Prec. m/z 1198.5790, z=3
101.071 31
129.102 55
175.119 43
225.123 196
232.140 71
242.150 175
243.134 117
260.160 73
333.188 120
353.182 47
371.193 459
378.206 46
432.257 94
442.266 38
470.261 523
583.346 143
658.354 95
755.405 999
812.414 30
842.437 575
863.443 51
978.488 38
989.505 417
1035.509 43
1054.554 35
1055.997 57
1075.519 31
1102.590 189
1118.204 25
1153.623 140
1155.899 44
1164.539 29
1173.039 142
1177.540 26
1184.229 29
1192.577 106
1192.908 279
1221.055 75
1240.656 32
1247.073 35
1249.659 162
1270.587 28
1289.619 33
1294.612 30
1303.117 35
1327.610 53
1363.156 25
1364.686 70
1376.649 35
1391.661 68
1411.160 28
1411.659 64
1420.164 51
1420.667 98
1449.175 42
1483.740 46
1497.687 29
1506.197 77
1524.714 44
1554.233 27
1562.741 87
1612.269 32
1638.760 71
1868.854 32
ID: [Acetyl]-SLQVLNDKNVSNEKNTENC[Carbamidomethyl]DFLFSPPEVTGR 99%
Molecular formula: C153H241N43O55S; Intensity explained: 95%; Measured neutral mass: 3592.715 Da
Assignments: 101.071 is immonium Q, 175.119 is y1, 225.123 is b2-H2O, 232.140 is y2, 242.150 is int(LQ), 243.134 is b2, 333.188 is y3, 353.182 is b3-H2O, 371.193 is b3, 378.206 is y7(2+), 432.257 is y4, 442.266 is a4, 470.261 is b4, 583.346 is b5, 658.354 is y6, 755.405 is y7, 812.414 is b7, 842.437 is y8, 863.443 is b15(2+), 978.488 is b17(2+), 989.505 is y9, 1035.509 is b18(2+), 1054.554 is b9, 1055.997 is y18(2+), 1102.590 is y10, 1153.623 is b10, 1173.039 is b20(2+), 1177.540 is y20(2+), 1192.577 is parent-H2O(3+), 1192.908 is parent-NH3(3+), 1221.055 is y21(2+), 1240.656 is b11, 1249.659 is y11, 1270.587 is y22(2+), 1294.612 is b22-NH3(2+), 1303.117 is b22(2+), 1327.610 is y23(2+), 1364.686 is y12, 1376.649 is b23(2+), 1391.661 is y24(2+), 1411.160 is b24-H2O(2+), 1411.659 is b24-NH3(2+), 1420.164 is b24(2+), 1420.667 is b24(2+) isotope, 1449.175 is y25(2+), 1483.740 is b13, 1497.687 is y26-NH3(2+), 1506.197 is y26(2+), 1524.714 is y13, 1554.233 is y27-NH3(2+), 1562.741 is y27(2+), 1612.269 is y28(2+), 1638.760 is y14, 1868.854 is y16

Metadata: The sample is from Homo sapiens. Conditions of this sample: strain: K562; material: cytoplasmic fraction; extract: total protein; method: nanoLC-MS/MS Q Exactive Plus, data-dependent. Proteolytic enzyme: trypsin. Fragmented by HCD.